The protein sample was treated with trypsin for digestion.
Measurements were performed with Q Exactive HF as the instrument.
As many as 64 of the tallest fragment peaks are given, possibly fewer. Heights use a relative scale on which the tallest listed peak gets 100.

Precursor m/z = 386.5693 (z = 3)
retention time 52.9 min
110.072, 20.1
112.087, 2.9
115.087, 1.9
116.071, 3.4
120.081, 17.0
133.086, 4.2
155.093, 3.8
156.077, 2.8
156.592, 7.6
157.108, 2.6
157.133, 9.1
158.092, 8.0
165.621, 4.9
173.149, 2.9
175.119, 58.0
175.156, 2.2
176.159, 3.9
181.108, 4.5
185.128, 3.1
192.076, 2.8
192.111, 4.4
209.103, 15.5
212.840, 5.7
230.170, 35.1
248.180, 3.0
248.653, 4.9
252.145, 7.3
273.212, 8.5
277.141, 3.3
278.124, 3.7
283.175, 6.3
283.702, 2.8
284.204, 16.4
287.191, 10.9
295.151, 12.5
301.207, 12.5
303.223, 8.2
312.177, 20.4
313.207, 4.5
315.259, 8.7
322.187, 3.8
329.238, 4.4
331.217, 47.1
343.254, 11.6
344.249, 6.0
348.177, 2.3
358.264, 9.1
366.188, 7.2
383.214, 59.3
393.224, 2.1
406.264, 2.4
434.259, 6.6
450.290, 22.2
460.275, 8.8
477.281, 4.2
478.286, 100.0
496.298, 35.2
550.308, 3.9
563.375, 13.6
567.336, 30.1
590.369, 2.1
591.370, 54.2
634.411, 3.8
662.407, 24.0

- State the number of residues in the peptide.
  Number of residues: 8.

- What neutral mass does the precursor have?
  It comes to 1156.686 Da, via (m/z − 1.00728) × 3.

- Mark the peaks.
  H immonium at 110.07, R-NH3 immonium at 112.09, F immonium at 120.08, y2²⁺ at 156.59, y1-H2O at 157.11, internal LA-CO at 157.13, y1-NH3 at 158.09, y1 at 175.12, internal AH-CO at 181.11, internal LA at 185.13, y3²⁺ at 192.11, internal AH at 209.10, whole tag at 230.17, y4²⁺ at 248.65, y2-NH3 at 295.15, a1 at 303.22, y2 at 312.18, internal LAH at 322.19, b1 at 331.22, y3-NH3 at 366.19, y3 at 383.21, internal ALAH at 393.22, a2 at 450.29, b2-H2O at 460.28, b2 at 478.29, y4 at 496.30, y5-NH3 at 550.31, a3 at 563.38, y5 at 567.34, b3 at 591.37, a4 at 634.41, b4 at 662.41

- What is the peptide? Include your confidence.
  {"(+229.16)-TFLALAHR": "firm, 99%"}

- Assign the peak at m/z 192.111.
  m/z 192.111 = y3²⁺; the last 3 residues (AHR), charge 2+.

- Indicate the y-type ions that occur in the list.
  y1, y2, y3, y4 and y5.